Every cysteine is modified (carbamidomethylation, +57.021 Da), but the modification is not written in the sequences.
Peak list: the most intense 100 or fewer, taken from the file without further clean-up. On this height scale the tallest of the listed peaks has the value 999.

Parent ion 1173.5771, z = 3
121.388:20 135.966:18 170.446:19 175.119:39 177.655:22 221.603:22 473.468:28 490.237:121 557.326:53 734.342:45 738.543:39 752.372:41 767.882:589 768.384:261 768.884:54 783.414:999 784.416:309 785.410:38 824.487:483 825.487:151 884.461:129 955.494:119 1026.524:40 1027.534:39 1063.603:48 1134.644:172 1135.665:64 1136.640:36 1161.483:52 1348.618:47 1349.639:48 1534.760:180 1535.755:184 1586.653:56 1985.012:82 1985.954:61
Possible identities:
1. KEVLSPAVPAAAPSSSM(ox)SEEPGPEQAATPPVWER | high
Modifications: oxidation on M17 | Precursor mass error: +1.7 ppm | Intensity explained: 84% | Backbone bonds with an ion: 11 of 33 | Neutral mass: 3517.709 Da
What each peak is: y1 175.12, y3 490.24, y6 783.41, y7 884.46, y8 955.49, y9 1026.52, y14 1534.76, y14(2+) 767.88, b5 557.33, b8 824.49, b11 1063.60, b12 1134.64, y14(2+) M+1 768.38, y14(2+) M+2 768.88, y6 M+1 784.42, b8 M+1 825.49, y9 M+1 1027.53, y14 M+1 1535.76

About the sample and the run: Source species: Homo sapiens. Fragmentation mode: HCD.